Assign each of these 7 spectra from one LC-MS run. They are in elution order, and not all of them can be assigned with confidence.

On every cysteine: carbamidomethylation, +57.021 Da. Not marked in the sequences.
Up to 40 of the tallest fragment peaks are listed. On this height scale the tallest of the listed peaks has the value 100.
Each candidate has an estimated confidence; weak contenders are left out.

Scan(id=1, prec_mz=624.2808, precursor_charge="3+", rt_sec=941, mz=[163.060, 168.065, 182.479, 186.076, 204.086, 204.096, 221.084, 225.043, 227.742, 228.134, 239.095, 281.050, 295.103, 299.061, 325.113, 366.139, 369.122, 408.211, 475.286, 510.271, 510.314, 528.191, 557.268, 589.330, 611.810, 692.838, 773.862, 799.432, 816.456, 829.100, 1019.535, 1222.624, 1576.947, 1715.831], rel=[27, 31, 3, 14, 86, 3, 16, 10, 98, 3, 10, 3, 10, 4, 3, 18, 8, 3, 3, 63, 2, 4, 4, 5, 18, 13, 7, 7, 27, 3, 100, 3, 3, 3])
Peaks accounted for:
y4	475.286
y5 +N	589.330
b2 +LN	228.134
b5 +NSQ	557.268
oxonium HexNAc-2H2O	168.065
oxonium HexNAc-H2O	186.076
oxonium HexNAc	204.086
oxonium HexHexNAc	366.139
Y2+++	408.211
Y1++	510.271
oxonium Hex2HexNAc	528.191
Y2++	611.810
Y3++	692.838
Y4++	773.862
Y0	816.456
Y1	1019.535
Y2	1222.624
Interpretation: LN(+1054.37)NSQIK
P(correct): 0.90
Theoretical neutral mass: 1869.8202 Da | Stretches of unproven order: L1-N2, S4-Q5, I6-K7

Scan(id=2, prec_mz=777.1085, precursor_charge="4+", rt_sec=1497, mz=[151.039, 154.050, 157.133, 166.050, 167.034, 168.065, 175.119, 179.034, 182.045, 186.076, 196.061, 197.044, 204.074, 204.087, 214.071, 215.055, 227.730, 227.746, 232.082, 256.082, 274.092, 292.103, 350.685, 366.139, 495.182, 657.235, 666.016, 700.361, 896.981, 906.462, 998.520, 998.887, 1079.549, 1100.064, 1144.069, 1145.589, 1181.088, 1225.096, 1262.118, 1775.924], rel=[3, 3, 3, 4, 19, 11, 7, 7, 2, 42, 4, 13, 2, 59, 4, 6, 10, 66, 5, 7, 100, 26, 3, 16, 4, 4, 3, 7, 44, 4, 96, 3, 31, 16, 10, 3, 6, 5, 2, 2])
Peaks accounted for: nothing assigned
Interpretation: no confident match

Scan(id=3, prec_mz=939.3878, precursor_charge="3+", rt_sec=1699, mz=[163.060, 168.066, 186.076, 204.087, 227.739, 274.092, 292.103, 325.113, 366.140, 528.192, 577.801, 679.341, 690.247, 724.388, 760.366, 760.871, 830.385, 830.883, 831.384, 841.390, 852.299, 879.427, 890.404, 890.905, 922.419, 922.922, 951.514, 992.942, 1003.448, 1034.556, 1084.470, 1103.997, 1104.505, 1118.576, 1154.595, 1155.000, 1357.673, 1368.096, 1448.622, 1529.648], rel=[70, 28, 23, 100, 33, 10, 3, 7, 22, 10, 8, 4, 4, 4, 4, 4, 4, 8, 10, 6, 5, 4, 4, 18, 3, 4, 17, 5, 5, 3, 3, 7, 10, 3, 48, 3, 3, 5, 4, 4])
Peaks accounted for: nothing assigned
Interpretation: not identified

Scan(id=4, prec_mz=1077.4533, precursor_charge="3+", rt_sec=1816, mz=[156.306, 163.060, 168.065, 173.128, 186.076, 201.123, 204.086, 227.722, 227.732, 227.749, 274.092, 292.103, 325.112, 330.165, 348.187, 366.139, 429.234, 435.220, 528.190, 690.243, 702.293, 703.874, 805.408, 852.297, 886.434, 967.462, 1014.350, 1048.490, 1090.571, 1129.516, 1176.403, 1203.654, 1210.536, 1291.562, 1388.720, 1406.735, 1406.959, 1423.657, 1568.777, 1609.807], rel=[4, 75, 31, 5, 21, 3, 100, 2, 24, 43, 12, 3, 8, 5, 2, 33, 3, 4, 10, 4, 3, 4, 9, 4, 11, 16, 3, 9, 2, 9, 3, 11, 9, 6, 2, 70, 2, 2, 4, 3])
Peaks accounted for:
y3 +SNK	348.187
y4 +S	435.220
b2 +SL	201.123
b3 +E	330.165
b4 +V	429.234
a2	173.128
oxonium HexNAc-2H2O	168.065
oxonium HexNAc-H2O	186.076
oxonium HexNAc	204.086
oxonium HexHexNAc	366.139
oxonium Hex2HexNAc	528.190
Y1++	703.874
Y2++	805.408
Y3++	886.434
Y4++	967.462
Y5++	1048.490
Y0	1203.654
Y1	1406.735
Y2	1609.807
Interpretation: SLEVLNLSSNK carrying about 2027 Da of N-glycan of unsettled composition
P(correct): 0.90

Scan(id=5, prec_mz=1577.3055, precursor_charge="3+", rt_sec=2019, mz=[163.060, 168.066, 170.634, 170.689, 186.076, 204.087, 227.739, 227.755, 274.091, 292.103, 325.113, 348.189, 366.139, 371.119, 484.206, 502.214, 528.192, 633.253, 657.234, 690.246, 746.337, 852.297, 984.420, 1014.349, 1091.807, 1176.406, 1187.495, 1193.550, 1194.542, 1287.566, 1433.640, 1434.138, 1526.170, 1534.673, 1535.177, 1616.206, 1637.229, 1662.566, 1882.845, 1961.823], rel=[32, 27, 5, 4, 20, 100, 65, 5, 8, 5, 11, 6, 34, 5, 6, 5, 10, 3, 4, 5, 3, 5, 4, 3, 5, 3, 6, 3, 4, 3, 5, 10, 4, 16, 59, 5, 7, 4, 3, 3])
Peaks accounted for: nothing assigned
Interpretation: unassigned

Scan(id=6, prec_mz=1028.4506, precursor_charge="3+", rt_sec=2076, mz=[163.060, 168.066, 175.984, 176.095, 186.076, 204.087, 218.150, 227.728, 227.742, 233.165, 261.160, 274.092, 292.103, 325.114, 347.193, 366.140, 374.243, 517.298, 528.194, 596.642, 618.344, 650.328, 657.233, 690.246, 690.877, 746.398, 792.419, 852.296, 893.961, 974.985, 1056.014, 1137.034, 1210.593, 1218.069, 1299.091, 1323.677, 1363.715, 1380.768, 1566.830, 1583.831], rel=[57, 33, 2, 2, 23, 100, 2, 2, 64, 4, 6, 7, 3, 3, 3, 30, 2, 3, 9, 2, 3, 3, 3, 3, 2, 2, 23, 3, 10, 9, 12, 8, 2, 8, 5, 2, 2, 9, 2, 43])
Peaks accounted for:
y2 +AK	218.150
y3 +E	347.193
y5 +GI	517.298
y6 +T	618.344
y7 +Q	746.398
b2 +IF	261.160
b3 +I	374.243
a2	233.165
oxonium HexNAc-2H2O	168.066
oxonium HexNAc-H2O	186.076
oxonium HexNAc	204.087
oxonium HexHexNAc	366.140
oxonium Hex2HexNAc	528.194
Y3+++	650.328
Y0++	690.877
Y1++	792.419
Y2++	893.961
Y3++	974.985
Y4++	1056.014
Y5++	1137.034
Y0	1380.768
Y1	1583.831
Interpretation: IFIFNQTGIEAK plus an N-glycan near 1703 Da; its composition is open
P(correct): 0.90

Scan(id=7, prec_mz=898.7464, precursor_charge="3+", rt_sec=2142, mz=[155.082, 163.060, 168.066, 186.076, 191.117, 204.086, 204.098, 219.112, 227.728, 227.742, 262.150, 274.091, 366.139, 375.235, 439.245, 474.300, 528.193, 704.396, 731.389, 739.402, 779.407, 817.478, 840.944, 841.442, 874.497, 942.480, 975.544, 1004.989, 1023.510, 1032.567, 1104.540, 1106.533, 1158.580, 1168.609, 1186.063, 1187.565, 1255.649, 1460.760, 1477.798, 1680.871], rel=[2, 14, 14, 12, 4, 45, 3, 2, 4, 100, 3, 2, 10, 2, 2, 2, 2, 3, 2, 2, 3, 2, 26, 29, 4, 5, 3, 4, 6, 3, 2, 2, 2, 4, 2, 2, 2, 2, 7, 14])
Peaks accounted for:
y2 +SR	262.150
y3 +I	375.235
y4 +V	474.300
y6 +ET	704.396
y7 +L	817.478
y8 +G	874.497
y9 +T	975.544
y10 +G	1032.567
b2 +AF	219.112
a2	191.117
oxonium HexNAc-2H2O	168.066
oxonium HexNAc-H2O	186.076
oxonium HexNAc	204.086
oxonium HexHexNAc	366.139
oxonium Hex2HexNAc	528.193
Y0++	739.402
Y1++	840.944
Y2++	942.480
Y3++	1023.510
Y4++	1104.540
Y0	1477.798
Y1	1680.871
Y1++ M+1	841.442
Interpretation: AFIN(+1216.42)GTGLETVISR
P(correct): 0.90
Theoretical neutral mass: 2693.2165 Da | Stretches of unproven order: A1-F2, I3-N4, E9-T10, S13-R14

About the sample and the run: Proteins were cut into peptides with trypsin. Frag. method: HCD.